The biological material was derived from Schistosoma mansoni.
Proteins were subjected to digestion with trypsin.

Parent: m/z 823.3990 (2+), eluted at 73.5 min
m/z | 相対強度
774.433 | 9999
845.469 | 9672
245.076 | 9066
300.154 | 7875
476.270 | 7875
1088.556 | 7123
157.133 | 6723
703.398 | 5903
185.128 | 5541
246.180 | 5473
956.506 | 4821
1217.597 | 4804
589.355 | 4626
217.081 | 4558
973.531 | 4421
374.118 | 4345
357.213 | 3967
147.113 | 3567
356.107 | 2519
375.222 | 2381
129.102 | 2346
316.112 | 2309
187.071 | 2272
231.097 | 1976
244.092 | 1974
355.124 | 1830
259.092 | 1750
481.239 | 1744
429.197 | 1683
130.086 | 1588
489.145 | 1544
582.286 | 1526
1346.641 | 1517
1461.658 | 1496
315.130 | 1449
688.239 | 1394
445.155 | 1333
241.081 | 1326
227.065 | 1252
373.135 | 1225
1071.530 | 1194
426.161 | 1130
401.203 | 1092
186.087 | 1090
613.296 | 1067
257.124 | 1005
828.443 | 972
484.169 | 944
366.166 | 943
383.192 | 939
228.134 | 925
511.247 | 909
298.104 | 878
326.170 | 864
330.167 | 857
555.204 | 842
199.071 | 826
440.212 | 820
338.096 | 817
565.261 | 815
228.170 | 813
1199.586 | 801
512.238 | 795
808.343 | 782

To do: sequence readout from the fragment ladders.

With m/z 823.3990 and charge 2+, the precursor has a neutral mass of 1644.783 Da.

y series, read from the C-terminus, starting from water plus a proton (19.018):
y1 147.113: +128.095 = K
y2 246.180: +99.067 = V
y3 375.222: +129.042 = E
y4 476.270: +101.048 = T
y5 589.355: +113.085 = L/I
y6 703.398: +114.043 = N
y7 774.433: +71.035 = A
y8 845.469: +71.036 = A
y9 973.531: +128.062 = Q
y10 1088.556: +115.025 = D
y11 1217.597: +129.041 = E
y12 1346.641: +129.044 = E
y13 1461.658: +115.017 = D
Last y ion to MH+: 184.13 = perhaps A + L/I (order unknown)

With a proton (1.007) as the starting point, the b ladder from the N-terminus reads:
b2 185.128: +184.121 = perhaps A + L/I (order unknown)
b3 300.154: +115.026 = D
b4 429.197: +129.043 = E

Sequence with mass gaps: [184.121 Da]DEEDQAANLTEVK. Mass does not tell L from I, so L stands for either.

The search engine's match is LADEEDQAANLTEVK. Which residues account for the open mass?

184.121: LA, 184.121 by calculation
Whole peptide: calculated 1644.784 Da, measured 1644.783.

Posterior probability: 0.99
Ions assigned: 129.102 y1-H2O, 130.086 y1-NH3, 147.113 y1, 157.133 a2, 185.128 b2, 186.087 int. AN, 187.071 int. AD, 217.081 int. DE-CO, 227.065 int. DE-H2O, 228.134 int. NL, 228.170 y2-H2O, 231.097 int. TE, 241.081 int. EE-H2O, 244.092 int. DQ, 245.076 int. DE, 246.180 y2, 257.124 int. AAN, 259.092 int. EE, 298.104 int. ADE-H2O, 300.154 b3, 315.130 int. DQA, 316.112 int. ADE, 330.167 int. TEV, 355.124 int. EDQ-H2O, 356.107 int. DEE-H2O, 357.213 y3-H2O, 373.135 int. EDQ, 374.118 int. DEE, 375.222 y3, 401.203 a4, 429.197 b4, 445.155 int. ADEE, 476.270 y4, 489.145 int. DEED, 589.355 y5, 703.398 y6, 774.433 y7, 828.443 y8-NH3, 845.469 y8, 956.506 y9-NH3, 973.531 y9, 1071.530 y10-NH3, 1088.556 y10, 1199.586 y11-H2O, 1217.597 y11, 1346.641 y12, 1461.658 y13